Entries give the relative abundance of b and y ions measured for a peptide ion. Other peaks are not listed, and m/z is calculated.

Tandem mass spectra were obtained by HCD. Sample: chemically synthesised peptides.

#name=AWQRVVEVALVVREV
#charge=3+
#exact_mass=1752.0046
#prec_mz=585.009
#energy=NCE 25
#mass,relative abundance,annotation
601.367,999,y5
502.298,910,y4
714.451,716,y6
520.288,477,b9++
484.769,457,b8++
785.488,420,y7
968.531,407,b8
1039.568,388,b9
435.235,385,b7++
869.463,354,b7
748.451,351,y13++
818.470,238,b14++
576.830,234,b10++
740.420,207,b6
357.729,185,y6++
118.086,178,y1
556.837,145,y10++
403.230,135,y3
884.556,133,y8
301.187,102,y5++
542.283,98,b4
END

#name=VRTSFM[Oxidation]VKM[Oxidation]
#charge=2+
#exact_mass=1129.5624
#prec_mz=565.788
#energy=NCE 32
#mass,relative abundance,annotation
166.053,999,y1
837.429,721,b7
738.360,451,b6
294.148,317,y2
591.325,287,b5
369.684,136,b6++
965.524,104,b8
393.217,70,y3
419.218,49,b7++
444.257,26,b4
516.254,25,y8++
256.177,21,b2
296.166,20,b5++
END

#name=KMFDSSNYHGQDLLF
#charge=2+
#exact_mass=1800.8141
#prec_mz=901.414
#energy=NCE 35
#mass,relative abundance,annotation
705.791,999,b12++
973.408,178,b8
260.143,139,b2
762.333,137,b13++
648.277,136,b11++
522.238,133,b4
555.737,109,b9++
584.248,101,b10++
407.211,94,b3
810.345,91,b7
829.420,87,y7
166.086,81,y1
279.170,80,y2
1110.467,71,b9
1167.489,37,b10
1395.618,32,y12
818.875,24,b14++
END

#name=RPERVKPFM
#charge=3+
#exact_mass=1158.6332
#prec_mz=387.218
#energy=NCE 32
#mass,relative abundance,annotation
383.738,999,b6++
150.058,883,y1
270.156,453,b4++
505.798,280,b8++
254.161,269,b2
621.343,201,y5
383.204,193,b3
394.180,108,y3
638.373,105,b5
END